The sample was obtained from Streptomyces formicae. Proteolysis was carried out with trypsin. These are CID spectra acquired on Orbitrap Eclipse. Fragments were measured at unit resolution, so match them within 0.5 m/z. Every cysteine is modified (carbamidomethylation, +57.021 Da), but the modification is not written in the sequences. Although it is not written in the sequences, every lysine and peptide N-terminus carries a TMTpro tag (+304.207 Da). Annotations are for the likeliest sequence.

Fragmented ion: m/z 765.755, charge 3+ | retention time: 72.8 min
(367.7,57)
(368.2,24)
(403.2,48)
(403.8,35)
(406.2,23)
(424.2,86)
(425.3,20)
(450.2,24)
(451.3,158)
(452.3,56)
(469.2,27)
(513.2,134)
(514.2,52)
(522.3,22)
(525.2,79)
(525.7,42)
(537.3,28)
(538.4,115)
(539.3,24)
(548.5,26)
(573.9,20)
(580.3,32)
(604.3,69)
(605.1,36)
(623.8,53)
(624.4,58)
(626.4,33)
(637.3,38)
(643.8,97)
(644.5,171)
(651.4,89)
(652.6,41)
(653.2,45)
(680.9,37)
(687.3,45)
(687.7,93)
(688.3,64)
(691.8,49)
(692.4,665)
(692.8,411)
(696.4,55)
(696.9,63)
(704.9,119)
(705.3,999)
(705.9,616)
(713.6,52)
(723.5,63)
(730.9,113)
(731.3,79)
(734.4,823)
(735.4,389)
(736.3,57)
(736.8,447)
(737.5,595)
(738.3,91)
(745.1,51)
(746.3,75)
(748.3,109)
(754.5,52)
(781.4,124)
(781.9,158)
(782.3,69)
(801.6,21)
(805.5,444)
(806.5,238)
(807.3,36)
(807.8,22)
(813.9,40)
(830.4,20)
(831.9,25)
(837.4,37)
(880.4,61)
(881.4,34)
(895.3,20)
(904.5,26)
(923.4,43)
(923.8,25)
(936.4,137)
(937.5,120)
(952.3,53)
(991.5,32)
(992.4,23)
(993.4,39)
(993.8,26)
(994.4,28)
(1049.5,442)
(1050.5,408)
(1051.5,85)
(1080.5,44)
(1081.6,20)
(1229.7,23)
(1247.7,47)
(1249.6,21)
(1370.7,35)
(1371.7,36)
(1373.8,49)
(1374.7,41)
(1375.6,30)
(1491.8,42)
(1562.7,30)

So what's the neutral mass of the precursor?
2294.243 Da, which is the difference m/z − 1.00728 multiplied by 3.

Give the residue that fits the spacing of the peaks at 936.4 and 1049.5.
The interval measures 113.1 and matches leucine or isoleucine (L/I), residue mass 113.1.

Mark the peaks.
451.3 -> y1 | 734.4 -> y4 | 805.5 -> y5 | 904.5 -> y6 | 991.5 -> y7 | 837.4 -> b5 | 936.4 -> b6 | 1049.5 -> b7 | 781.9 -> b13²⁺ | 643.8 -> b10-H2O²⁺ | 736.8 -> b12-H2O²⁺ | 452.3 -> y1 13C | 735.4 -> y4 13C | 806.5 -> y5 13C | 992.4 -> y7 13C

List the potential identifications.
CGDSLVLPSASVAPDAK
ID confidence: 0.99